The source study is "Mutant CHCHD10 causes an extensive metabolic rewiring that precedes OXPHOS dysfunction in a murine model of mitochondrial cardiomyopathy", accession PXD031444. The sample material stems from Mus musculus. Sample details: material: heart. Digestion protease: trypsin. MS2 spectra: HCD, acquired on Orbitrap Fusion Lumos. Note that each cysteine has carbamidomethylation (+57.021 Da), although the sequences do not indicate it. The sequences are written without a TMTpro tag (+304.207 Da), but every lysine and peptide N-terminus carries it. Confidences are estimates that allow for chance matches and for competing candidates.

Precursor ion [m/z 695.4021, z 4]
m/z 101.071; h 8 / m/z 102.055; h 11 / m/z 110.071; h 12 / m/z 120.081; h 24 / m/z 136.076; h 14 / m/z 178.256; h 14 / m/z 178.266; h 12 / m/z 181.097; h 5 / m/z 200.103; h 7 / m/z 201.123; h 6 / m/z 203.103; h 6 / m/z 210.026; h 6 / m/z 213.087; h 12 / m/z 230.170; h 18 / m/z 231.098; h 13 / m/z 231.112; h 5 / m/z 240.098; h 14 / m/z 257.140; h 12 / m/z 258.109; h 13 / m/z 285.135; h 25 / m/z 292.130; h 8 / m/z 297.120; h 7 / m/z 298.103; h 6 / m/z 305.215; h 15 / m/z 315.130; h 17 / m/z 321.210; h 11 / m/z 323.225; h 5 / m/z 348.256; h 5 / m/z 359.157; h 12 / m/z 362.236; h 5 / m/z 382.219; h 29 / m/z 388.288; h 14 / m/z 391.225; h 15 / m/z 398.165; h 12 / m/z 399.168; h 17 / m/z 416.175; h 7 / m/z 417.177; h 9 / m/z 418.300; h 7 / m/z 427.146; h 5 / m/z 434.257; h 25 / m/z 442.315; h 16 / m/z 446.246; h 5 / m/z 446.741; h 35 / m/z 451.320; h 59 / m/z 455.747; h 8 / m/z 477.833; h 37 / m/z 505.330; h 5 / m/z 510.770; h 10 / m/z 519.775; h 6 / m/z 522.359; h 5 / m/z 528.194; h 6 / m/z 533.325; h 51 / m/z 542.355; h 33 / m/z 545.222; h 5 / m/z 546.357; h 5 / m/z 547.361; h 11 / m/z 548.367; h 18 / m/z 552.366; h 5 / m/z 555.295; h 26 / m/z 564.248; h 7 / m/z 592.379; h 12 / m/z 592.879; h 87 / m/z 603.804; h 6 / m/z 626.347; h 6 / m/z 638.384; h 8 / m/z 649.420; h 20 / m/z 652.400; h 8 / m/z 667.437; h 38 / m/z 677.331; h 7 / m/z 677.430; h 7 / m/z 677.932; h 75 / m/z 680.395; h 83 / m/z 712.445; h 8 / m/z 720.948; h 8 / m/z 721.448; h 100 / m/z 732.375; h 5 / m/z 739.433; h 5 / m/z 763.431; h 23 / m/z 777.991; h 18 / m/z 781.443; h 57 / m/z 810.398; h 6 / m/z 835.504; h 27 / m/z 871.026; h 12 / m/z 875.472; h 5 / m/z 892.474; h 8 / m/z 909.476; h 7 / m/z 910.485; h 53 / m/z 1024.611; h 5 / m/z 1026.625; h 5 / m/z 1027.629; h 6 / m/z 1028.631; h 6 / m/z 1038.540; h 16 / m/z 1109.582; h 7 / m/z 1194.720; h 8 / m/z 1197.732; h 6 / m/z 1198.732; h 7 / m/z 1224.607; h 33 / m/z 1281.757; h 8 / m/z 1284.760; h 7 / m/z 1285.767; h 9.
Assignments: {"y1": 451.320, "y2^2": 442.315, "y3^2": 477.833, "y4^2": 542.355, "y5^2": 592.879, "y6^2": 649.420, "y7^2": 677.932, "y8^2": 721.448, "y9^2": 777.991, "y10^2": 835.504, "y11^2": 871.026, "b1": 434.257, "b2": 533.325, "b3": 680.395, "b4": 781.443, "b5": 910.485, "b6": 1038.540, "b7": 1109.582, "b8": 1224.607, "y8-H2O^2": 712.445, "b4-H2O": 763.431, "b5-H2O": 892.474, "a2": 505.330, "a3": 652.400, "internal QA": 200.103, "internal LS": 201.123, "internal TE-CO": 203.103, "internal TE-H2O": 213.087, "internal TE": 231.098, "internal EQ-H2O": 240.098, "internal EQ": 258.109, "internal QAD": 315.130, "internal TEQ": 359.157, "Imm-Q": 101.071, "Imm-E": 102.055, "Imm-F": 120.081, "tag ion": 305.215}
Peptide: EVFTEQADLSGITEAKK
Conf.: 99%
Alternative assignments: none
PTMs: only the fixed ones
Calculated mass: 2777.5633 Da
Mass error: +5.8 ppm
Explained intensity: 62%
Protein match: Serine (or cysteine) peptidase inhibitor, clade A, member 3K (Serpina3k, A0A0R4J0I1)
Taxon: Mus musculus
Measured neutral mass: 2777.579 Da
Residues the ladder does not order: none